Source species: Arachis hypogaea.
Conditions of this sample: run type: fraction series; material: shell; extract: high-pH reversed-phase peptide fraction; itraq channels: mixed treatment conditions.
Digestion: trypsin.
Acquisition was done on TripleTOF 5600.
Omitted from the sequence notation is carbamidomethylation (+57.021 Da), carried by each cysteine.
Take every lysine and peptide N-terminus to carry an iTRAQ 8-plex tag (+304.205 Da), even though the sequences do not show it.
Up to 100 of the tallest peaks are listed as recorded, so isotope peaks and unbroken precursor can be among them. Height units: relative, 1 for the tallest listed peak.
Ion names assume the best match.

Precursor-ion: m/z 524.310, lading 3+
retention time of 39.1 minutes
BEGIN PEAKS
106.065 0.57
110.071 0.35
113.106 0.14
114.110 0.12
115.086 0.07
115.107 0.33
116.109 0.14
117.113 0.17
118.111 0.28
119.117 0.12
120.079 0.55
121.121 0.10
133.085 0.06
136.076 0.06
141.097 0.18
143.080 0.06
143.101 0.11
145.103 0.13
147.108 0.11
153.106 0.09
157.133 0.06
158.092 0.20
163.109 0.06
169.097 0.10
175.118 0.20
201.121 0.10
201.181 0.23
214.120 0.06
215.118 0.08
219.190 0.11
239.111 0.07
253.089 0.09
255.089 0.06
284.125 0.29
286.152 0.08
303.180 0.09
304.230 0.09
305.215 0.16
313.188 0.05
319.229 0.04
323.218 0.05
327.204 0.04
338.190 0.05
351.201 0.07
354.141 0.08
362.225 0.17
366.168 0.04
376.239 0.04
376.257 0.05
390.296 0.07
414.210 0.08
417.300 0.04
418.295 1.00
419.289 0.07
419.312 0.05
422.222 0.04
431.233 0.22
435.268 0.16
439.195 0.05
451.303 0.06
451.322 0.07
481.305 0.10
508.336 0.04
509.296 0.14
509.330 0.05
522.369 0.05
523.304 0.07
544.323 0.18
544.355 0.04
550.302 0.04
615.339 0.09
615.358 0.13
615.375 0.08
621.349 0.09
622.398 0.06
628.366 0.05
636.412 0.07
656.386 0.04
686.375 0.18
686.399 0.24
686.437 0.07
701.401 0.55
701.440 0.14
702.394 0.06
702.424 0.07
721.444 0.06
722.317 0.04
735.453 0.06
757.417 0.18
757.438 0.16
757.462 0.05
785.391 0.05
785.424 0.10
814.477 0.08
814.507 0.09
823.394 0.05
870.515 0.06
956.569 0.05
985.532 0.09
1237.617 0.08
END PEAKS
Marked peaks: reporter ion = 113.11, reporter ion = 114.11, reporter ion = 115.11, reporter ion = 116.11, reporter ion = 117.11, reporter ion = 118.11, reporter ion = 119.12, reporter ion = 121.12, y1-17 = 158.09, y1 = 175.12, internal-AAA = 214.12, y2-17 = 215.12, internal-PAD = 284.13, y3-17 = 286.15, y3 = 303.18, whole tag = 305.22, internal-AIQ = 313.19, internal-LAAA = 327.20, a1 = 390.30, y4-17 = 414.21, b1 = 418.30, y4 = 431.23, y5 = 544.32, y6 = 615.36, y7 = 686.40, b4 = 701.40, y8 = 757.44, b5 = 814.51, y9 = 870.52, b7 = 956.57, y10 = 985.53
Candidate sequences: {"LPADLAAAIQAGR": "very high, 99%"}
PTMs: only the fixed ones
Elemental formula: C62[13C]7H119N20[15N]O20
Cleavages seen: 10 of 12
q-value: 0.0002
Protein match: Protein RETICULATA-RELATED 4 (Ahy_A03g015998, A0A445E1Y8)
Measured neutral mass: 1569.908 Da
Stretches of unproven order: P2-A3, A11-G12